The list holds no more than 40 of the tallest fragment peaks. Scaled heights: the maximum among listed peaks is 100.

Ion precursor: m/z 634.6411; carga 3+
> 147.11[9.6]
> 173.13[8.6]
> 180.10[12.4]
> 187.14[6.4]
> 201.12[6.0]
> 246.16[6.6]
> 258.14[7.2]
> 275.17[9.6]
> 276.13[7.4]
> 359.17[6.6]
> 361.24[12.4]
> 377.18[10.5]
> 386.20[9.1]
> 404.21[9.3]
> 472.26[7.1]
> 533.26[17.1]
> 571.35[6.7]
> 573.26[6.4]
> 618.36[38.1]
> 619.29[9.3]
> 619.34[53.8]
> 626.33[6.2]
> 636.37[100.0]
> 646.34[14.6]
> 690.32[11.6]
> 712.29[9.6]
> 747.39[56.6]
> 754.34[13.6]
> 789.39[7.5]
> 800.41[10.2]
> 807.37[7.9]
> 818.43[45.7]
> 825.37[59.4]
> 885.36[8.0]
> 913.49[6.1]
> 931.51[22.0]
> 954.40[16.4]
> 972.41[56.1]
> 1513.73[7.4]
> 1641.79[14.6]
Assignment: IM(+15.99)ELDGSITHVAPM(+15.99)EAR 90%
Mods: oxidation on M2 and oxidation on M14
Formula: C79H132N22O28S2
Intensity explained: 8%
Source protein: DNA-directed RNA polymerase subunit beta (rpoB, A0A060HG39)
Position in protein: 38-54
Precursor neutral mass: 1900.901 Da
Marked peaks:
> 147.11[9.6] "?"
> 173.13[8.6] "?"
> 180.10[12.4] "?"
> 187.14[6.4] "?"
> 201.12[6.0] "?"
> 246.16[6.6] "y2"
> 258.14[7.2] "?"
> 275.17[9.6] "?"
> 276.13[7.4] "?"
> 359.17[6.6] "?"
> 361.24[12.4] "?"
> 377.18[10.5] "?"
> 386.20[9.1] "?"
> 404.21[9.3] "?"
> 472.26[7.1] "?"
> 533.26[17.1] "?"
> 571.35[6.7] "?"
> 573.26[6.4] "?"
> 618.36[38.1] "?"
> 619.29[9.3] "y5"
> 619.34[53.8] "?"
> 626.33[6.2] "y6-CH4SO"
> 636.37[100.0] "?"
> 646.34[14.6] "?"
> 690.32[11.6] "y6"
> 712.29[9.6] "?"
> 747.39[56.6] "?"
> 754.34[13.6] "?"
> 789.39[7.5] "y7"
> 800.41[10.2] "?"
> 807.37[7.9] "?"
> 818.43[45.7] "?"
> 825.37[59.4] "?"
> 885.36[8.0] "?"
> 913.49[6.1] "?"
> 931.51[22.0] "?"
> 954.40[16.4] "?"
> 972.41[56.1] "?"
> 1513.73[7.4] "?"
> 1641.79[14.6] "y15"

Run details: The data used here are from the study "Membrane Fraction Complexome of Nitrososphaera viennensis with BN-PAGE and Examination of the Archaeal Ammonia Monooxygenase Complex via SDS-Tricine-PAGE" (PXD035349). The biological material was derived from Nitrososphaera viennensis EN76. The sample: strain: EN76; material: membrane fraction; medium: freshwater medium with ammonium chloride and pyruvate; setting: continuous bioreactor culture; extract: n-dodecyl-beta-D-maltoside solubilised membrane proteins, gel bands. The protein sample was treated with trypsin for digestion. Measurements were performed with Q Exactive HF as the instrument. Charge deconvolution was applied to those fragments whose charge was readable.